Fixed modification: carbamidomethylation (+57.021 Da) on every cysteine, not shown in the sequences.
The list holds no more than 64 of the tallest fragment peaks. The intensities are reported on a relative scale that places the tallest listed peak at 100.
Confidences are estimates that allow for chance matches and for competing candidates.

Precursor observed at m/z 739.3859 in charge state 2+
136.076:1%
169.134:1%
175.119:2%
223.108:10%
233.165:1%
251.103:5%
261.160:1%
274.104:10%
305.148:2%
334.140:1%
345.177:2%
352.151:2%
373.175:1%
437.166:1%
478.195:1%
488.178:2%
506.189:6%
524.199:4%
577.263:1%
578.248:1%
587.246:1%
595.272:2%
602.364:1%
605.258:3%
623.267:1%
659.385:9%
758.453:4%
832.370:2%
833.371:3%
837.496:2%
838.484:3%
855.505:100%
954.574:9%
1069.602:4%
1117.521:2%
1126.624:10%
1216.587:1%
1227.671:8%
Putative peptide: SYTGDVPVGGSVLAR - 99%
Mods: none | Elemental formula: C64H104N18O22 | Bonds covered: 9 of 14 | Measured neutral mass: 1476.757 Da | Residues the ladder does not order: S1-Y2, G10-A14
Peak assignments: immonium Y 136.08, y1 175.12, a2 223.11, b2 251.10, TGD internal 274.10, b3-18 334.14, b3 352.15, TGDV internal 373.18, YTGD internal 437.17, b5-18 506.19, b5 524.20, a6 595.27, y6 602.36, b6-18 605.26, b6 623.27, y7 659.39, y8 758.45, y9-18 837.50, y9-17 838.48, y9 855.51, y10 954.57, y11 1069.60, y12 1126.62, y13 1227.67

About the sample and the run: Organisms in this study: Spodoptera frugiperda and Trichoplusia ni. Conditions of this sample: strain: High Five; material: cells; extract: tryptic peptides, high pH reversed-phase prefractionated; method: MaxQuant Andromeda peak list, HCD FTMS. Proteolysis was carried out with trypsin. Fragment peaks have been charge-reduced to 1+ wherever their charge could be determined.